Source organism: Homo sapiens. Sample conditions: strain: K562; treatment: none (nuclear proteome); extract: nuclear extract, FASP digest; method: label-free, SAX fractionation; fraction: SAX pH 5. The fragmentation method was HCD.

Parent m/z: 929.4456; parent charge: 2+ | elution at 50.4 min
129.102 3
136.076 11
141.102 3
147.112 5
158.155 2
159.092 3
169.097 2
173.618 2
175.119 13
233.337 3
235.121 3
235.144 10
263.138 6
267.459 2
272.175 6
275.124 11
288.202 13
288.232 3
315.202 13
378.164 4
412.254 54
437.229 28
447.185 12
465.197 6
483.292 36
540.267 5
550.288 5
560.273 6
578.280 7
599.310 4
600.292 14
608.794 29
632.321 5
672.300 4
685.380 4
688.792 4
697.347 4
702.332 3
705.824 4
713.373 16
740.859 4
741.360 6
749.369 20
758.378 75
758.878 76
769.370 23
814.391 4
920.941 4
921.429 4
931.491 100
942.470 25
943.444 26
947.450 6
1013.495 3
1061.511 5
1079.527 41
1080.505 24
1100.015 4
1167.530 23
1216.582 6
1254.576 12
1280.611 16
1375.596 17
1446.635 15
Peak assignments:
  147.11 y1 +K
  315.20 y3 +PA
  412.25 y4 +P
  483.29 y5 +A
  814.39 y8 +SED
  1167.53 y11 +SHE
  1280.61 y12 +I
  697.35 y13^2 +I
  740.86 y14^2 +S
  263.14 b2 +YV
  378.16 b3 +D
  465.20 b4 +S
  578.28 b5 +I
  1375.60 b12
  1446.64 b13 +A
  129.10 y1-H2O
  447.19 b4-H2O
  560.27 b5-H2O
  235.14 a2
  550.29 a5
  136.08 immonium Y
  741.36 y14^2 isotope
Call: YVDSIISHESEDAPPAK (confidence 0.99)
Modified residues: none
Monoisotopic mass: 1856.8792 Da
Precursor error: -1.4 ppm
Explained intensity: 29%
Bonds covered: 10 of 16
Protein: Homeobox protein Hox-B9 (HOXB9, P17482)